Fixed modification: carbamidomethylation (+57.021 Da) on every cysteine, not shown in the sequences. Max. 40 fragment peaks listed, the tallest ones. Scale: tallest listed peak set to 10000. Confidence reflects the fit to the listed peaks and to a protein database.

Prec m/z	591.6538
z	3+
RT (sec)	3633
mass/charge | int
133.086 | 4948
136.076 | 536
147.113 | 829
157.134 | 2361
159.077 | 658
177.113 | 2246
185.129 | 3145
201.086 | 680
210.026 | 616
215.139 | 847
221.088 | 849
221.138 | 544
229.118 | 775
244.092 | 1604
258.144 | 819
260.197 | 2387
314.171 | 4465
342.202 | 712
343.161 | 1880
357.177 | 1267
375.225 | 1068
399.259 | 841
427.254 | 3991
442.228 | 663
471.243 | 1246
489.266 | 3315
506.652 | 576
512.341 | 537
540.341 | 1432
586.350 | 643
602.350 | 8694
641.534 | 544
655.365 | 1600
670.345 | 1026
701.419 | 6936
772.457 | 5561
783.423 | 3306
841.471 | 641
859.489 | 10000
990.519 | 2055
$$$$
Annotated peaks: y1 at 147.11, a2 at 157.13, int SA at 159.08, b2 at 185.13, int AE at 201.09, int LD at 229.12, int DQ at 244.09, int SAV at 258.14, y2 at 260.20, b3 at 314.17, int ILD at 342.20, int LND at 343.16, int LDQ at 357.18, y3 at 375.23, a4 at 399.26, b4 at 427.25, int VLND at 442.23, int EILD at 471.24, y4 at 489.27, a5 at 512.34, b5 at 540.34, y5 at 602.35, b6 at 655.37, y6 at 701.42, y7 at 772.46, b7 at 783.42, y8-H2O at 841.47, y8 at 859.49, y9 at 990.52
Suggested sequence: LAEILDQMSAVLNDLK (0.99)
Mods: none
Chemical formula: C77H133N19O26S
Calculated mass: 1771.9390 Da
Share of listed intensity explained: 85%
Bonds covered: 14 of 15
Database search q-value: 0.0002
Measured neutral mass: 1771.940 Da
Order not shown by the fragments: L1-A2

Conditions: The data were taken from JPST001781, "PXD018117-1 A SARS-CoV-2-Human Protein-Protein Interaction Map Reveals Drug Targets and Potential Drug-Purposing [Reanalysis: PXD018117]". Tagged SARS-CoV-2 proteins expressed in human cells, affinity purified with interacting host proteins, digested and analysed by LC-MS/MS on a Q Exactive Plus; results processed with MaxQuant. Proteolysis: trypsin. MS used: Q Exactive Plus.